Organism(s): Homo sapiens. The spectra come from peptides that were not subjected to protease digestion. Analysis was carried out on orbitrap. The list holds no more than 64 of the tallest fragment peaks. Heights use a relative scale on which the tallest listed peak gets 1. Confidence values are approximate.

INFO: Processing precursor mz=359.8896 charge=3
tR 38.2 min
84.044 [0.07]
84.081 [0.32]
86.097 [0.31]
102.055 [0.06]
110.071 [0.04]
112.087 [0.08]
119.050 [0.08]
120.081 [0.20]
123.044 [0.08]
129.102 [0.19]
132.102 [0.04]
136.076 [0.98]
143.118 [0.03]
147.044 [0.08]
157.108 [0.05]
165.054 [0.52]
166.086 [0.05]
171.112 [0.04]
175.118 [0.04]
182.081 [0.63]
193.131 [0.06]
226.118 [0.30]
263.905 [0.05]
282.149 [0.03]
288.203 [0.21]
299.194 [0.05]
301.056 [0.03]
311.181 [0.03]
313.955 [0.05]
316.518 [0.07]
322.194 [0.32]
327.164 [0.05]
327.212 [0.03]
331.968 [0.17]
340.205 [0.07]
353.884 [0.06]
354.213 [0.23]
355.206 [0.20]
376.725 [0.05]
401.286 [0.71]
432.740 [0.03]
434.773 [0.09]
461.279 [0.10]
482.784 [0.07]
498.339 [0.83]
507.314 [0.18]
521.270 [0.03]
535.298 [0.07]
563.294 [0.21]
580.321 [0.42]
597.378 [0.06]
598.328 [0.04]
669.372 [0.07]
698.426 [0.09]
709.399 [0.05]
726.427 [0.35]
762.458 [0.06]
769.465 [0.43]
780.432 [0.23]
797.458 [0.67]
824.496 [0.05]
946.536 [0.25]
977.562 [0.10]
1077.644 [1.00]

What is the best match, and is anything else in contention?
RPPQTPLRL
Posterior probability: 99%

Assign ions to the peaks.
{"Imm-Q-NH3": 84.044, "Imm-L/I": 86.097, "Imm-R-NH3": 112.087, "y1": 132.102, "b5-NH3 2+": 282.149, "y2": 288.203, "int PQT": 327.164, "parent-H2O 3+": 353.884, "parent-NH3 3+": 354.213, "y3": 401.286, "y8 2+": 461.279, "y4": 498.339, "int PPQTP": 521.270, "b5-NH3": 563.294, "b5": 580.321, "y7": 824.496, "parent": 1077.644}

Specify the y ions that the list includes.
y1, y2, y3, y4, y7 and y8.

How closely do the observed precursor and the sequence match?
Compared with the calculated m/z (359.8891), the error amounts to +1.4 ppm.